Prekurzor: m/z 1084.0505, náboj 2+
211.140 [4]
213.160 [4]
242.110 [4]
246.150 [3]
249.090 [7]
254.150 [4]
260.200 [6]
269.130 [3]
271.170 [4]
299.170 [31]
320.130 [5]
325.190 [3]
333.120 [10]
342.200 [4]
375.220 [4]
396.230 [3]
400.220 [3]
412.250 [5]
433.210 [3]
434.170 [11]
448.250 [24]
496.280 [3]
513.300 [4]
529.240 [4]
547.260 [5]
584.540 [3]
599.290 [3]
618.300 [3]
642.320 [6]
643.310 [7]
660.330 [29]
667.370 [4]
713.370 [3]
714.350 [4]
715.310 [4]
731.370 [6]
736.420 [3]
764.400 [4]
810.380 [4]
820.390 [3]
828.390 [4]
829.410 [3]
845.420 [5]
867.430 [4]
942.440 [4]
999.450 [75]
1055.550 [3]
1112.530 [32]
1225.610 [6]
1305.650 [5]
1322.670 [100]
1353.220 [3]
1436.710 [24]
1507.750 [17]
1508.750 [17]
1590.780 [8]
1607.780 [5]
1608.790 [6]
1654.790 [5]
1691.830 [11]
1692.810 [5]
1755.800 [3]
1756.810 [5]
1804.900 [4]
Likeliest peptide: no peptide assigned
Neutral mass: 2166.086 Da

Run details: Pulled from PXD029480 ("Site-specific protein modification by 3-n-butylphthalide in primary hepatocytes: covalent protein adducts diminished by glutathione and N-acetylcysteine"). The sample originates from Rattus norvegicus. The digest was prepared with trypsin. For these measurements the instrument was Q Exactive HF-X.